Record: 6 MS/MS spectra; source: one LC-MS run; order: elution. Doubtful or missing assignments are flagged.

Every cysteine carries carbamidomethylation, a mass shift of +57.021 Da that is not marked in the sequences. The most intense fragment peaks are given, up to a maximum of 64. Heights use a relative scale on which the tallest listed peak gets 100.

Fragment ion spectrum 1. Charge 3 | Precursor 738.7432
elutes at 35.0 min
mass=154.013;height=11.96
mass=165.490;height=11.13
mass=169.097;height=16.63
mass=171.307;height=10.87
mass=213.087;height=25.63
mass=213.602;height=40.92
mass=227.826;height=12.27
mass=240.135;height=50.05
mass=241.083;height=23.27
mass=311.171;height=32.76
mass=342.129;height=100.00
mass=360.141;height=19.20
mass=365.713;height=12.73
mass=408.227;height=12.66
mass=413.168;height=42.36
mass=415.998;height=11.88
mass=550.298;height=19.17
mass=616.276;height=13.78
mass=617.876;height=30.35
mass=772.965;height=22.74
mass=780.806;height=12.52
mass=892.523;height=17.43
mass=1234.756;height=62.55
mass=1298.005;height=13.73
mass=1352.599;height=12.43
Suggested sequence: [Acetyl]-SETAPAAPAAAPPAEKAPVK[Acetyl]KK
Probability: 25%
Alternative assignments: [Acetyl]-SETAPAAPAAAPPAEKAPVKK[Acetyl]K, 20%; [Acetyl]-SETAPAAPAAAPPAEK[Acetyl]APVKKK, 10%
Measured neutral mass: 2213.208 Da
Fragment ions (first sequence): 169.097 (internal-AP) | 240.135 (internal-APA) | 241.083 (b2-18) | 311.171 (internal-APAA) | 342.129 (b3-18) | 360.141 (b3) | 408.227 (internal-PAAPA) | 413.168 (b4-18) | 617.876 (y11(2+)) | 772.965 (y15(2+)) | 892.523 (y18(2+)) | 1234.756 (y11)

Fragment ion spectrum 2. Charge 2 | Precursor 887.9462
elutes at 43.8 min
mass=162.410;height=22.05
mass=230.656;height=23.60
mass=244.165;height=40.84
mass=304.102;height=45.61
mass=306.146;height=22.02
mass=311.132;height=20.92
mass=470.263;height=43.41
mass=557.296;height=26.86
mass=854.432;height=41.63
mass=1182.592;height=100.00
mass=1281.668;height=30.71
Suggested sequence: TSSAFVGK[Acetyl]TPEASPEPK
Probability: 90%
Alternative assignments: -
Modified residues: acetylation on K8
Chemical formula: C78H123N19O28
Cleavages seen: 6 of 16
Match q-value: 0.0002
Measured neutral mass: 1773.878 Da
Fragment ions: 244.165 (y2) | 306.146 (internal-SAF) | 470.263 (y4) | 557.296 (y5) | 854.432 (y8) | 1182.592 (y11) | 1281.668 (y12)

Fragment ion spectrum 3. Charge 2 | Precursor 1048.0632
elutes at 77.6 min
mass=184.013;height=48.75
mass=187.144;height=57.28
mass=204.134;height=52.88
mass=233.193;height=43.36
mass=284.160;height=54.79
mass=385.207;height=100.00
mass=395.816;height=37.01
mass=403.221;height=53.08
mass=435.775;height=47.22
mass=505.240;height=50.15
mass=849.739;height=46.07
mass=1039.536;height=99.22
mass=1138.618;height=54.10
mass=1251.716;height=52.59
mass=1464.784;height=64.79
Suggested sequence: STITLDGGVLVHVQK[Acetyl]WDGK
Probability: 90%
Alternative assignments: -
Modified residues: acetylation on K15
Chemical formula: C94H151N25O29
Cleavages seen: 6 of 18
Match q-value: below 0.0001
Measured neutral mass: 2094.112 Da
Fragment ions: 204.134 (y2) | 284.160 (b3-18) | 385.207 (b4-18) | 403.221 (b4) | 505.240 (y4) | 1039.536 (y8) | 1138.618 (y9) | 1464.784 (y13)

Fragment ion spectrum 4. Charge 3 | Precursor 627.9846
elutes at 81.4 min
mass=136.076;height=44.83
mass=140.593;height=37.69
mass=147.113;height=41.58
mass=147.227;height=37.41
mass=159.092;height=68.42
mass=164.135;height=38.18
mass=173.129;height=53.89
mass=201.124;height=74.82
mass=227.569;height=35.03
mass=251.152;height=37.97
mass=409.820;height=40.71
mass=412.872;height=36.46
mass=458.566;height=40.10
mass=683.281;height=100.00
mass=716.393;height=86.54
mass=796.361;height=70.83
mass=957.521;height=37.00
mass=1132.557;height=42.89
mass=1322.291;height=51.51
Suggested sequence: HLDMADLEAK[Acetyl]LQEAQK
Probability: 90%
Alternative assignments: -
Modified residues: acetylation on K10
Chemical formula: C80H132N22O28S
Cleavages seen: 6 of 15
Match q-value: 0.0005
Measured neutral mass: 1880.932 Da
Fragment ions: 147.113 (y1) | 251.152 (b2) | 683.281 (b6) | 716.393 (y6) | 796.361 (b7) | 957.521 (y8)

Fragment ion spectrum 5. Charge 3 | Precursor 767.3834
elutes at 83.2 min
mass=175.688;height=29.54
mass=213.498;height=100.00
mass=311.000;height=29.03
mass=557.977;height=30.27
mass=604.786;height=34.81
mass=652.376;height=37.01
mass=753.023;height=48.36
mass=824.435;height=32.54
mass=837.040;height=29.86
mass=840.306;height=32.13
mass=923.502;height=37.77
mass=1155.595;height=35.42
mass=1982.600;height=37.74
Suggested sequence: EELGTVNGMTITMVGDLK[Acetyl]HGR
Probability: 60%
Alternative assignments: -
Measured neutral mass: 2299.128 Da
Fragment ions: 652.376 (y5) | 824.435 (y7) | 923.502 (y8) | 1155.595 (y10)

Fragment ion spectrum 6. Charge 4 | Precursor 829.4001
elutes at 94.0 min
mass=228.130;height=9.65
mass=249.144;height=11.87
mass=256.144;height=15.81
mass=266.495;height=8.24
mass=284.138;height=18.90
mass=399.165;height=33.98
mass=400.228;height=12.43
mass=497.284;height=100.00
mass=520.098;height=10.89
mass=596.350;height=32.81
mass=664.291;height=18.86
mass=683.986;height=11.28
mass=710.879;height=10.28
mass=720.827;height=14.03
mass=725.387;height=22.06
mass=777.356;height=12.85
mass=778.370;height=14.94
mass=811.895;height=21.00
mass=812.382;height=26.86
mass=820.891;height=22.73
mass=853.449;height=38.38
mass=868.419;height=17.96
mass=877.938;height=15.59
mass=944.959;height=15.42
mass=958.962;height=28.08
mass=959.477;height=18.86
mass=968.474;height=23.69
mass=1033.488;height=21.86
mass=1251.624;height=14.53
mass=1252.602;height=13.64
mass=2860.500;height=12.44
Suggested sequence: GLHNLCAYCTHILSLYFPWDGAEVPPQR
Probability: 90%
Alternative assignments: -
Modified residues: only the fixed ones
Chemical formula: C151H220N40O41S2
Cleavages seen: 12 of 27
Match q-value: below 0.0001
Measured neutral mass: 3313.571 Da
Fragment ions: 249.144 (y4(2+)) | 256.144 (internal-PW-28) | 284.138 (internal-PW) | 399.165 (internal-PWD) | 400.228 (y3) | 497.284 (y4) | 596.350 (y5) | 664.291 (b11(2+)) | 720.827 (b12(2+)) | 725.387 (y6) | 777.356 (b13(2+)) | 811.895 (b14-18(2+)) | 812.382 (b14-17(2+)) | 820.891 (b14(2+)) | 853.449 (y8) | 868.419 (b15-18(2+)) | 958.962 (b16(2+)) | 968.474 (y9) | 1251.624 (y11)

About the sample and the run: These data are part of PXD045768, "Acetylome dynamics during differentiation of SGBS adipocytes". The sample was sourced from Homo sapiens. The sample: strain: SGBS; material: differentiating adipocytes (cells); treatment: adipogenic differentiation; extract: acetyl-lysine immunoaffinity enriched peptides. The protease here was trypsin. Acquisition instrument: Q Exactive HF.